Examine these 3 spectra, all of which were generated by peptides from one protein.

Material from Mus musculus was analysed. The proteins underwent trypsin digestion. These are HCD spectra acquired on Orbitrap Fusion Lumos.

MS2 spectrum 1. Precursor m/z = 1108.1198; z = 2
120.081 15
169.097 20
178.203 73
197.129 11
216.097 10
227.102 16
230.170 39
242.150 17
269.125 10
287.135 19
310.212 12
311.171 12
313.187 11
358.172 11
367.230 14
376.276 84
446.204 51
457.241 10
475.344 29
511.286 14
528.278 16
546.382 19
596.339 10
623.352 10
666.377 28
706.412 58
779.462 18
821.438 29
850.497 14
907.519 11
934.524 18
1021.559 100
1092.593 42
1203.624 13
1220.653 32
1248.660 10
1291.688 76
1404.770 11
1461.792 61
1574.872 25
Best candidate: IGIASQALGIAQASLDC[+57.0215]AVK[+229.1629] [0.98]
Annotation: 216.097 is int SQ; 230.170 is intact tag; 242.150 is int GIA; 269.125 is int ASQ-H2O; 287.135 is int ASQ; 313.187 is int QAL; 358.172 is int ASQA; 376.276 is y1; 475.344 is y2; 546.382 is y3; 623.352 is b7-H2O; 706.412 is y4; 821.438 is y5; 907.519 is b10-NH3; 934.524 is y6; 1021.559 is y7; 1092.593 is y8; 1203.624 is y9-NH3; 1220.653 is y9; 1291.688 is y10; 1404.770 is y11; 1461.792 is y12; 1574.872 is y13

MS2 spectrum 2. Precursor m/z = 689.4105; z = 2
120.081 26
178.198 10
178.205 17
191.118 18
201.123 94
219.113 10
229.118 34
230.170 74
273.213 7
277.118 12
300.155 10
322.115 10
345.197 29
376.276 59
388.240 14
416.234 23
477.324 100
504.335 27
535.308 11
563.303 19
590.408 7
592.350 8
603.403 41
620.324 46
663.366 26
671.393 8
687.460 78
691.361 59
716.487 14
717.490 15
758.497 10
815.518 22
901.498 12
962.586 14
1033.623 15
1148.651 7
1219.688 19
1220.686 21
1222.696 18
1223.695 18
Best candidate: [+229.1629]-N[+0.9840]AFGAPLTK[+229.1629] [0.99]
Annotation: 120.081 is imm. F; 191.118 is int AF-CO; 219.113 is int AF; 230.170 is intact tag; 345.197 is b1; 376.276 is y1; 388.240 is a2; 416.234 is b2; 477.324 is y2; 535.308 is a3; 563.303 is b3; 590.408 is y3; 620.324 is b4; 663.366 is a5; 687.460 is y4; 691.361 is b5; 758.497 is y5; 815.518 is y6; 901.498 is b7; 962.586 is y7; 1033.623 is y8

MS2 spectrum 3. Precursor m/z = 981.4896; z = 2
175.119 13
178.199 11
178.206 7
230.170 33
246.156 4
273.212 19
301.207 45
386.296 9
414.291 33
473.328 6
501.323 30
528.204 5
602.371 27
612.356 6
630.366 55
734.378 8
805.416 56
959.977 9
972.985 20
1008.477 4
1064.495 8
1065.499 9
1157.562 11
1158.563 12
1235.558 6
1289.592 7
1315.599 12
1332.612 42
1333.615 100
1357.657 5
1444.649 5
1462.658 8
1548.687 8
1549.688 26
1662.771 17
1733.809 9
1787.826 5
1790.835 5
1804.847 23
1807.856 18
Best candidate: [+229.1629]-ALSEPGNGSDAGAASTTAR [0.99]
Annotation: 175.119 is y1; 230.170 is intact tag; 246.156 is y2; 273.212 is a1; 301.207 is b1; 386.296 is a2; 414.291 is b2; 473.328 is a3; 501.323 is b3; 528.204 is int PGNGSD; 602.371 is a4; 612.356 is b4-H2O; 630.366 is b4; 734.378 is y8; 805.416 is y9; 1064.495 is y12; 1065.499 is y12 isotope; 1157.562 is b10; 1158.563 is b10 isotope; 1235.558 is y14; 1332.612 is y15; 1548.687 is y17

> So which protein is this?
Short-chain specific acyl-CoA dehydrogenase, mitochondrial (Acads, Q07417).

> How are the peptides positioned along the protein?
ALSEPGNGSDAGAASTTAR (153-171), IGIASQALGIAQASLDCAVK (273-292), NAFGAPLTK (298-306).

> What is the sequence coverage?
Residues covered: 48; residues in the protein: 412; coverage: 12%.